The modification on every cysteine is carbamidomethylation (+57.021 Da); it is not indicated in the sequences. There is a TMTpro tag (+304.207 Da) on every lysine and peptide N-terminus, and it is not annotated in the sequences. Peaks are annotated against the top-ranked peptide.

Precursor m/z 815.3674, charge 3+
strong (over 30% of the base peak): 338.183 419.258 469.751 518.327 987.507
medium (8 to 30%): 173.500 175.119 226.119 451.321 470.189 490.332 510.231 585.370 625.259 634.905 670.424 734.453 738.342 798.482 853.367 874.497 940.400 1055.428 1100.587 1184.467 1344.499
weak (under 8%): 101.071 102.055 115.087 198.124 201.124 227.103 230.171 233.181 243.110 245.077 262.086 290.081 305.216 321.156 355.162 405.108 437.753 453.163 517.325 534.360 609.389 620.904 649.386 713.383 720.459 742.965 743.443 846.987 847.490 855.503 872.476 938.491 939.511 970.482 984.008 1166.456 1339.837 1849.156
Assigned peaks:
* 175.119 = y1 +R
* 338.183 = y2 +Y
* 510.231 = y4 +GD
* 625.259 = y5 +D
* 738.342 = y6 +I
* 853.367 = y7 +D
* 940.400 = y8 +S
* 1055.428 = y9 +D
* 1184.467 = y10 +E
* 1344.499 = y11 +C
* 419.258 = b1 +N
* 518.327 = b2 +V
* 743.443 = b4 +PQ
* 872.476 = b5 +E
* 987.507 = b6 +D
* 1100.587 = b7 +I
* 321.156 = y2-NH3
* 1166.456 = y10-H2O
* 970.482 = b6-NH3
* 490.332 = a2
* 198.124 = internal-PQ-CO
* 226.119 = internal-PQ
* 245.077 = internal-ED
* 262.086 = internal-CE-CO
* 290.081 = internal-CE
* 355.162 = internal-PQE
* 405.108 = internal-CED
* 470.189 = internal-PQED
* 101.071 = immonium Q
* 102.055 = immonium E
* 305.216 = whole tag
Best candidate: NVPQEDICEDSDIDGDYR
P(correct): 0.99
Molecular formula: C94[13C]7H155N25[15N]2O41S
Calculated mass: 2443.0770 Da
Precursor error: +1.4 ppm
Matched intensity: 66%
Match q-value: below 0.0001
Protein match: Importin subunit alpha-3 (Kpna4, O35343)
Position in protein: 50-67
Protein's organism: Mus musculus
Neutral mass: 2443.080 Da

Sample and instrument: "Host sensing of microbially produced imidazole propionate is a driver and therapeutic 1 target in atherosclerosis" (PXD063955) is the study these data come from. The sample was obtained from Mus musculus. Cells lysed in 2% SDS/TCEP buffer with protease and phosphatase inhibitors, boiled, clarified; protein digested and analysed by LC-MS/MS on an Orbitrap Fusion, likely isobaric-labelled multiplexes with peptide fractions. The proteins underwent trypsin digestion. The spectra come from Orbitrap Fusion, and fragmentation was by HCD.